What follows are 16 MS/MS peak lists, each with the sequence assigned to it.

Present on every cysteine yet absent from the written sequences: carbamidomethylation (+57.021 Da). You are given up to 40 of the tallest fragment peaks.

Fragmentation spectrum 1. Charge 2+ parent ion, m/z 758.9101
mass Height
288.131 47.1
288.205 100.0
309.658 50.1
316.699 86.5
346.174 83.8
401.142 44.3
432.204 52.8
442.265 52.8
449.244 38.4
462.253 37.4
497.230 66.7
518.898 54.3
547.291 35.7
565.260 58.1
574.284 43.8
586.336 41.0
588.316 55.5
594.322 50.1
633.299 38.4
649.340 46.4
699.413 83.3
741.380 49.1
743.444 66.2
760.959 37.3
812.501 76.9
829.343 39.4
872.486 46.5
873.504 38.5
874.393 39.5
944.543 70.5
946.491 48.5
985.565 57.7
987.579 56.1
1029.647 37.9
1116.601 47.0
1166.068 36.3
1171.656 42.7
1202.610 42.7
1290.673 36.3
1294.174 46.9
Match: AEISMLEGAVLDIR
Posterior probability: 85%
Chemical formula: C65H113N17O22S
Neutral mass: 1515.806 Da
Residues the ladder does not order: A1-S4, G8-D12, I13-R14
Peak labels: 288.205 [y(2)], 743.444 [y(7)], 872.486 [y(8)], 985.565 [y(9)], 1116.601 [y(10)]

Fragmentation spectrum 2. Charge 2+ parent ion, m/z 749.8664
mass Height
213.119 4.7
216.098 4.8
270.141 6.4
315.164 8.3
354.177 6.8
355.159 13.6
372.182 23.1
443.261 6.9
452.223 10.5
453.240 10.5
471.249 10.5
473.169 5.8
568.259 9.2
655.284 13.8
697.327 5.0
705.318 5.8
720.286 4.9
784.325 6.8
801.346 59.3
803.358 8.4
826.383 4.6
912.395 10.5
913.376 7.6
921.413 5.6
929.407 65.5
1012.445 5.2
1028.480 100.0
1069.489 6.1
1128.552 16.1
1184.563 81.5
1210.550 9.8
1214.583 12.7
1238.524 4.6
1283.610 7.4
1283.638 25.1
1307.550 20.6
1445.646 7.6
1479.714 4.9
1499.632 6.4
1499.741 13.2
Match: SQVGVVQFSDYNR
Posterior probability: 99%
Chemical formula: C65H99N19O22
Protein match: Collagen alpha-5(VI) chain (Col6a5, A6H584)
Protein positions: 697-709
Neutral mass: 1497.718 Da
Residues the ladder does not order: S1-Q2, F8-D10, N12-R13
Peak labels: 216.098 [b(2)], 315.164 [b(3)], 354.177 [b(4)-18], 355.159 [b(4)-17], 372.182 [b(4)], 443.261 [a(5)], 452.223 [y(3)], 453.240 [b(5)-18], 471.249 [b(5)], 784.325 [y(6)-17], 801.346 [y(6)], 912.395 [y(7)-17], 929.407 [y(7)], 1028.480 [y(8)], 1184.563 [y(10)], 1210.550 [b(11)], 1283.638 [y(11)]

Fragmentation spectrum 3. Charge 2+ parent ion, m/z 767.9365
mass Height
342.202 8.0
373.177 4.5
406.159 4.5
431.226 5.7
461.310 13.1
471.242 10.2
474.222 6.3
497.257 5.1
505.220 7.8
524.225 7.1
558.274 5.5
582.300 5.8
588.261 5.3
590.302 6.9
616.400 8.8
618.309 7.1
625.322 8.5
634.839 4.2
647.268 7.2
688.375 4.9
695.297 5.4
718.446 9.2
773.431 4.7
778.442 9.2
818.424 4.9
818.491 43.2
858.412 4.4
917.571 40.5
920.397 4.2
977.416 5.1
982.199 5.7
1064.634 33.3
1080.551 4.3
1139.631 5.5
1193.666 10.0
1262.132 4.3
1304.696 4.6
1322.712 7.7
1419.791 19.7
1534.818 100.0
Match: VLEEFVTTGVTVIK
Posterior probability: 99%
Chemical formula: C71H119N15O22
Protein match: Uncharacterized protein C6orf163 homolog (Gm136, Q3V037)
Protein positions: 187-200
Neutral mass: 1533.858 Da
Residues the ladder does not order: V1-L2, G9-K14
Peak labels: 342.202 [b(3)], 406.159 [internal-EEF], 471.242 [b(4)], 616.400 [y(6)], 618.309 [b(5)], 818.424 [b(7)], 818.491 [y(8)], 917.571 [y(9)], 1064.634 [y(10)], 1193.666 [y(11)], 1304.696 [y(12)-18], 1322.712 [y(12)]

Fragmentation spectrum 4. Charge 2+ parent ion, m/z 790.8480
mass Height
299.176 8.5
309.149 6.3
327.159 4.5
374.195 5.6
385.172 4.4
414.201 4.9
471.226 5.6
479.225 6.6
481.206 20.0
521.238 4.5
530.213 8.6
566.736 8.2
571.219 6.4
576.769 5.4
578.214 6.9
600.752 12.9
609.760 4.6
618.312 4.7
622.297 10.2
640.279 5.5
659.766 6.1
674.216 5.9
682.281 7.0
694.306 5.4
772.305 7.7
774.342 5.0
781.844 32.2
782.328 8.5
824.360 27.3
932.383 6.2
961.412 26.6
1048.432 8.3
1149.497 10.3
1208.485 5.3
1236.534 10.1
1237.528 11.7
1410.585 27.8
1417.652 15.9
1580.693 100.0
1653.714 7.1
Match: GLSSSTSHDSSCSLR
Posterior probability: 99%
Chemical formula: C60H101N21O27S
Protein match: SUN domain-containing protein 1 (Sun1, Q9D666)
Protein positions: 112-126
Neutral mass: 1579.681 Da
Residues the ladder does not order: G1-L2, D9-S10, S11-R15
Peak labels: 414.201 [b(5)-18], 481.206 [y(8)^2], 566.736 [y(10)-17^2], 609.760 [y(11)-18^2], 622.297 [y(5)], 781.844 [prec-18^2], 782.328 [prec-17^2], 824.360 [y(7)], 961.412 [y(8)], 1048.432 [y(9)], 1149.497 [y(10)], 1236.534 [y(11)], 1237.528 [y(11) M+1], 1410.585 [y(13)], 1580.693 [prec]

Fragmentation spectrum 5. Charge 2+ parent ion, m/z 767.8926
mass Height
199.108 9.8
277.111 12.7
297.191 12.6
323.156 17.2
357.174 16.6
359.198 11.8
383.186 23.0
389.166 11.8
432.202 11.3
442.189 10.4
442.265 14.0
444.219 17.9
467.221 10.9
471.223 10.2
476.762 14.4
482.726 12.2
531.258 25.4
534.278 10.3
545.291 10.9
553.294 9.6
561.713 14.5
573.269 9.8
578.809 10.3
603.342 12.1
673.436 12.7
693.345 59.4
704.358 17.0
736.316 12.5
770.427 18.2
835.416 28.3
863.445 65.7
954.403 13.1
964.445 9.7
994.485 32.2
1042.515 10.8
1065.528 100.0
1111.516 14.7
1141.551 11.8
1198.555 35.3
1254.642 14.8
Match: ADIGIAMGITGSDVSK
Posterior probability: 90%
Chemical formula: C64H111N17O24S
Protein match: Sodium/potassium-transporting ATPase subunit alpha-4 (Atp1a4, Q9WV27)
Protein positions: 737-752
Neutral mass: 1533.771 Da
Residues the ladder does not order: A1-G4, G8-I9, T10-K16
Peak labels: 357.174 [b(4)], 389.166 [internal-SDVS], 693.345 [y(7)], 863.445 [y(9)], 994.485 [y(10)], 1065.528 [y(11)]

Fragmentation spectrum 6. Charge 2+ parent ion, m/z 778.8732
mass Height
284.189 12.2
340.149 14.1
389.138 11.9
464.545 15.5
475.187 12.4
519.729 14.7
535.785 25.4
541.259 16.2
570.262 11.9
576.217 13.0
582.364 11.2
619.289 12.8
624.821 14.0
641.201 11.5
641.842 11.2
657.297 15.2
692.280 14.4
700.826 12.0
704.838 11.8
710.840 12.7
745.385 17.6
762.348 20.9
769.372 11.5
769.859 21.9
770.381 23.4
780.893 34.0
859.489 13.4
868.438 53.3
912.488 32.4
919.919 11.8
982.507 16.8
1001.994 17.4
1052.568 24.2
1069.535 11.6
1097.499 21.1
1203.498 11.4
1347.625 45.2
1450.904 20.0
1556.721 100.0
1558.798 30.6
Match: DCTQAIVLDGSYSK
Posterior probability: 90%
Chemical formula: C65H105N17O25S
Protein match: RNA polymerase II-associated protein 3 (Rpap3, Q9D706)
Protein positions: 340-353
Neutral mass: 1555.732 Da
Residues the ladder does not order: D1-Q4, L8-D9, G10-K14
Peak labels: 541.259 [y(5)], 576.217 [b(5)], 769.372 [y(7)], 769.859 [prec-18^2], 868.438 [y(8)], 1052.568 [y(10)], 1556.721 [prec]

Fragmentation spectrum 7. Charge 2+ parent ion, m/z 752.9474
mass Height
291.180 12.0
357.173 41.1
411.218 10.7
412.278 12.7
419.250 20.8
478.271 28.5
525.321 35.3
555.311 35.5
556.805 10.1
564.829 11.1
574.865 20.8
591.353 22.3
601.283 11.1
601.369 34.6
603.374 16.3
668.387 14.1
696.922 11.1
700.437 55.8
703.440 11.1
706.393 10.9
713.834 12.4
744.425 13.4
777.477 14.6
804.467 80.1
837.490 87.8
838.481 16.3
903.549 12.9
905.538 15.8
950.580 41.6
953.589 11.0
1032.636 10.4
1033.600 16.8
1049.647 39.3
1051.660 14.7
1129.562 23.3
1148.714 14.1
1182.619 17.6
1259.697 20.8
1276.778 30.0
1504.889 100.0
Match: LDQVVIHVGALNVK
Posterior probability: 99%
Chemical formula: C68H117N19O19
Protein match: N-acetylneuraminate lyase (Npl, Q9DCJ9)
Protein positions: 78-91
Neutral mass: 1503.880 Da
Residues the ladder does not order: L1-D2, G9-N12, V13-K14
Peak labels: 357.173 [b(3)], 419.250 [y(8)^2], 525.321 [y(10)^2], 555.311 [b(5)], 564.829 [b(11)-17^2], 574.865 [y(11)^2], 601.369 [y(6)], 668.387 [b(6)], 700.437 [y(7)], 744.425 [prec-17^2], 837.490 [y(8)], 950.580 [y(9)], 1032.636 [y(10)-17], 1049.647 [y(10)], 1148.714 [y(11)], 1259.697 [b(12)], 1276.778 [y(12)], 1504.889 [prec]

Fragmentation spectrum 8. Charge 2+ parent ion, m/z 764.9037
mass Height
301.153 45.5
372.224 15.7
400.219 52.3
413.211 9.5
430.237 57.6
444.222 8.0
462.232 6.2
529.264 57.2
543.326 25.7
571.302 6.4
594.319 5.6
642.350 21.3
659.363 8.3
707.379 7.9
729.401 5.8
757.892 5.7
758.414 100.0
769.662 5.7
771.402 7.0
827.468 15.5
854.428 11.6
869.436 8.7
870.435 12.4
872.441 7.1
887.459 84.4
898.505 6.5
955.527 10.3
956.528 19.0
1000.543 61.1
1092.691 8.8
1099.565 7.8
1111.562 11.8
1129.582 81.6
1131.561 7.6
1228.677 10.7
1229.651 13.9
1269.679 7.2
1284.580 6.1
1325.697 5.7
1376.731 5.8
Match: TRGVDLQESIPASR
Posterior probability: 90%
Chemical formula: C63H109N21O23
Protein match: small monomeric GTPase (Rab5c, Q3TCT9)
Protein positions: 197-210
Neutral mass: 1527.793 Da
Residues the ladder does not order: T1-D5, Q7-S9, P11-R14
Peak labels: 413.211 [y(4)-17], 430.237 [y(4)], 444.222 [y(8)^2], 529.264 [b(5)], 543.326 [y(5)], 642.350 [b(6)], 869.436 [y(8)-18], 870.435 [y(8)-17], 887.459 [y(8)], 1000.543 [y(9)], 1099.565 [b(10)]

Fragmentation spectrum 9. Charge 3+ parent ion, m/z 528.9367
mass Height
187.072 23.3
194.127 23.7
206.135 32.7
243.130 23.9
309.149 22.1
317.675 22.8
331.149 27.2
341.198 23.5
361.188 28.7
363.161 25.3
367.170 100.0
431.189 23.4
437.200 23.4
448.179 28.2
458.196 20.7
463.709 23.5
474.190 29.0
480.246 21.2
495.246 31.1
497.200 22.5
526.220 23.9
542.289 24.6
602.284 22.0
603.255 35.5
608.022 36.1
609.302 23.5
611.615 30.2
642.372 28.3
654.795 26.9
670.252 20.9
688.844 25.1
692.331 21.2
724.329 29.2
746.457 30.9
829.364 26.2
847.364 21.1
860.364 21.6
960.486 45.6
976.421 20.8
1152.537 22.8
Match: THQLEDDKMNIIK
Posterior probability: 90%
Chemical formula: C67H113N19O23S
Protein match: Thyroid hormone receptor interactor 11 (Trip11, B2RY51)
Protein positions: 543-555
Neutral mass: 1583.788 Da
Residues the ladder does not order: T1-Q3, L4-E5, K8-K13
Peak labels: 367.170 [b(3)], 480.246 [y(8)-17^2], 609.302 [b(5)], 654.795 [b(11)-17^2], 724.329 [b(6)], 746.457 [y(6)]

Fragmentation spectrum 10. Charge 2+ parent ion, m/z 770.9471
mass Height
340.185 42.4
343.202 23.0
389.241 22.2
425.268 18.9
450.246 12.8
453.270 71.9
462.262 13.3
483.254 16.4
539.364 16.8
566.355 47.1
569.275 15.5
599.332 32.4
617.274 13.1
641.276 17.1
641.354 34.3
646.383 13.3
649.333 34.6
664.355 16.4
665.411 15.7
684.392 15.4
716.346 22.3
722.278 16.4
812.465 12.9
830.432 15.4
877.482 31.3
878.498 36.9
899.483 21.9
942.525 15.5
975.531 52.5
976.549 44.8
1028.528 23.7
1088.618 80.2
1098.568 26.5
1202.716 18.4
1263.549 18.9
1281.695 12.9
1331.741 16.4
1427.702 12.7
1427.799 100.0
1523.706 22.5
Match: LPEILVETKEEIK
Posterior probability: 99%
Chemical formula: C70H121N15O23
Protein match: Probable D-lactate dehydrogenase, mitochondrial (Ldhd, Q7TNG8)
Protein positions: 375-387
Neutral mass: 1539.880 Da
Residues the ladder does not order: P2-E3, E7-T8, K9-E10, I12-K13
Peak labels: 340.185 [b(3)], 389.241 [y(3)], 453.270 [b(4)], 566.355 [b(5)], 641.354 [b(11)^2], 646.383 [y(5)], 665.411 [b(6)], 975.531 [y(8)], 1088.618 [y(9)], 1281.695 [b(11)], 1427.799 [y(12)]

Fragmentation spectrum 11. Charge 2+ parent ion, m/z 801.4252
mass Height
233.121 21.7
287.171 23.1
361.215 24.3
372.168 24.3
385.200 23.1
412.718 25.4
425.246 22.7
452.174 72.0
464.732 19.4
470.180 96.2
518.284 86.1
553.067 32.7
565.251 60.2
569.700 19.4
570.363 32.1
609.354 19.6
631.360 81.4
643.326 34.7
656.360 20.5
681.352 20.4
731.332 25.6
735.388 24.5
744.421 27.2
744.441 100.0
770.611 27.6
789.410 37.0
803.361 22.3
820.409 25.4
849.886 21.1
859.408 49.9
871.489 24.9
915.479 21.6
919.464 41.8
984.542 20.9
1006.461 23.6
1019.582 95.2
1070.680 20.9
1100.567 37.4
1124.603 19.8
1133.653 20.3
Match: [Gln->pyro-Glu]-QQETLFQLLIEEK
Posterior probability: 90%
Chemical formula: C73H116N16O24
Protein match: Inositol polyphosphate 1-phosphatase (Inpp1, P49442)
Protein positions: 24-36
Neutral mass: 1600.836 Da
Residues the ladder does not order: Q1-T4, F6-Q7, I10-K13
Peak labels: 452.174 [b(4)-18], 470.180 [b(4)], 518.284 [y(4)], 565.251 [b(5)-18], 631.360 [y(5)], 744.441 [y(6)], 1019.582 [y(8)]

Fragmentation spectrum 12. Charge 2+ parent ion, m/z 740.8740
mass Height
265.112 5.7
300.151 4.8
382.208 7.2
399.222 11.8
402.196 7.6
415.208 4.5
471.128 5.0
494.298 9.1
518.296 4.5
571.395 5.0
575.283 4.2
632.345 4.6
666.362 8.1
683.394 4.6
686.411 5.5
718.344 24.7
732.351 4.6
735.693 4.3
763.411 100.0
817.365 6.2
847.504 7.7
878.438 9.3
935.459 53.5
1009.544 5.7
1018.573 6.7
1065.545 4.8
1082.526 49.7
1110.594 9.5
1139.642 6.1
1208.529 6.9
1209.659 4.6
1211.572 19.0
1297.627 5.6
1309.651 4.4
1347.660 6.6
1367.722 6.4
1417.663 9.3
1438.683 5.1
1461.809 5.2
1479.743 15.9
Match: LGVEFGDPASSVFR
Posterior probability: 90%
Chemical formula: C67H101N17O21
Protein match: 2',5'-phosphodiesterase 12 (Pde12, Q3TIU4)
Protein positions: 182-195
Neutral mass: 1479.733 Da
Residues the ladder does not order: L1-V3, A9-R14
Peak labels: 382.208 [y(7)^2], 399.222 [b(4)], 666.362 [y(6)], 718.344 [b(7)], 763.411 [y(7)], 878.438 [y(8)], 935.459 [y(9)], 1082.526 [y(10)], 1211.572 [y(11)]

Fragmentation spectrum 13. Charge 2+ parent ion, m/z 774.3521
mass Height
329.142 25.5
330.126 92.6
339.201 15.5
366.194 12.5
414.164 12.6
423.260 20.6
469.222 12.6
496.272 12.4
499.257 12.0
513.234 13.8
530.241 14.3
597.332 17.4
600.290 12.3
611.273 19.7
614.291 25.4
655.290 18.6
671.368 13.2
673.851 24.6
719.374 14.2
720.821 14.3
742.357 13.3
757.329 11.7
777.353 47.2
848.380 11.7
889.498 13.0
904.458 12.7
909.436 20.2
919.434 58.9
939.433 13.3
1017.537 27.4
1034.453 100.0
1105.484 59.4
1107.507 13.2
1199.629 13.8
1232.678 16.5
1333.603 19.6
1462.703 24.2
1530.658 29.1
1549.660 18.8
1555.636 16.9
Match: DVDIADAAYYFER
Posterior probability: 99%
Chemical formula: C70H98N16O24
Protein match: Tumor-associated calcium signal transducer 2 (Tacstd2, Q8BGV3)
Protein positions: 210-222
Neutral mass: 1546.690 Da
Residues the ladder does not order: D1-V2, Y10-R13
Peak labels: 329.142 [internal-ADAA], 330.126 [b(3)], 611.273 [b(6)-18], 614.291 [y(4)], 777.353 [y(5)], 848.380 [y(6)], 919.434 [y(7)], 1034.453 [y(8)], 1105.484 [y(9)], 1333.603 [y(11)]

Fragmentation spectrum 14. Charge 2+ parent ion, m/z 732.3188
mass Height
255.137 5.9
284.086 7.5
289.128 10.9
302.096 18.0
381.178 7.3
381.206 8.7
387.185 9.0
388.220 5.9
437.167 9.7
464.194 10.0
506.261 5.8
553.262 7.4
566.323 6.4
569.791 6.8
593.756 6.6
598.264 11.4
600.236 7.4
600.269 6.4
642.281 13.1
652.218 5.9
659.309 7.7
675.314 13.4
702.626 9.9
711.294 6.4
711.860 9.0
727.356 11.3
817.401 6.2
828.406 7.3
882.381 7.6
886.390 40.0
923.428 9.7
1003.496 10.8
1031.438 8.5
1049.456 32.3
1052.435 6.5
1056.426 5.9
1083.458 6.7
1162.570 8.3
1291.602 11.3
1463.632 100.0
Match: DGEIYCKGCYAK
Posterior probability: 90%
Chemical formula: C62H94N16O21S2
Protein match: Cysteine and glycine-rich protein 1 (Csrp1, P97315)
Protein positions: 162-173
Neutral mass: 1462.623 Da
Residues the ladder does not order: D1-G2, C6-K7, G8-K12
Peak labels: 284.086 [b(3)-18], 302.096 [b(3)], 598.264 [y(5)], 886.390 [y(7)], 1049.456 [y(8)], 1291.602 [y(10)], 1463.632 [prec]

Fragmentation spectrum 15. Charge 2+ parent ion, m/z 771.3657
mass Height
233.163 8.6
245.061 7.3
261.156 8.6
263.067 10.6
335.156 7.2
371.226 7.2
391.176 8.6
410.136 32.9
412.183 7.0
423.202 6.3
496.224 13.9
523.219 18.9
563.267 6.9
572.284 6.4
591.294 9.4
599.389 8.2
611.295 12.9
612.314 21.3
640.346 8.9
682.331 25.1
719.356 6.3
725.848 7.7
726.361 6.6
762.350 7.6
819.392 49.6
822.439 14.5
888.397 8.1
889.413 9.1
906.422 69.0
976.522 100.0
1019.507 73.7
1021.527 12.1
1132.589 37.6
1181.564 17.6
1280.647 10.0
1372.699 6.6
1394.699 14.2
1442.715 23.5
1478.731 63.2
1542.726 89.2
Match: M[Oxidation]DFILSHALYCR
Posterior probability: 99%
Chemical formula: C68H104N18O19S2
Protein match: UDP-glucose:glycoprotein glucosyltransferase 1 (Uggt1, Q6P5E4)
Protein positions: 870-881
Neutral mass: 1540.717 Da
Residues the ladder does not order: M1-D2, L9-R12
Peak labels: 233.163 [internal-FI-28], 245.061 [b(2)-18], 261.156 [internal-FI], 263.067 [b(2)], 410.136 [b(3)], 523.219 [b(4)], 611.295 [y(4)], 682.331 [y(5)], 762.350 [prec-18^2], 819.392 [y(6)], 906.422 [y(7)], 1019.507 [y(8)], 1132.589 [y(9)]

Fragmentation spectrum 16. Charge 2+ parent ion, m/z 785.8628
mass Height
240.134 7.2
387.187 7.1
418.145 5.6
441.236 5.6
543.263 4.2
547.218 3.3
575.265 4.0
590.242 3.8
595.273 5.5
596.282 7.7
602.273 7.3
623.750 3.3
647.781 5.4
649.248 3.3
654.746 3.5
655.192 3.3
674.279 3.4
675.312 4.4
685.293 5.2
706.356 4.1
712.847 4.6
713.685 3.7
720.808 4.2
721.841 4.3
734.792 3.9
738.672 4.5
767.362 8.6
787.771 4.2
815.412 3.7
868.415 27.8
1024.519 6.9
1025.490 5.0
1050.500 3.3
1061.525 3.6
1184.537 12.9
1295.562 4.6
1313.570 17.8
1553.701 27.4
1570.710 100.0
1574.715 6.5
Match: EKECGVTATFDASR
Posterior probability: 90%
Chemical formula: C64H103N19O25S
Protein match: Protein numb homolog (Numb, Q9QZS3)
Protein positions: 173-186
Neutral mass: 1569.711 Da
Residues the ladder does not order: E1-K2, G5-V6, A8-T9, F10-R14
Peak labels: 240.134 [b(2)-18], 387.187 [b(3)], 547.218 [b(4)], 595.273 [y(5)], 685.293 [b(6)-18], 767.362 [y(7)], 868.415 [y(8)], 1024.519 [y(10)], 1184.537 [y(11)], 1295.562 [y(12)-18], 1313.570 [y(12)], 1570.710 [prec]

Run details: The sample was obtained from Mus musculus. Digest: trypsin. Mass spectrometer: timsTOF Pro. Note that fragments of known charge are reported as if singly charged.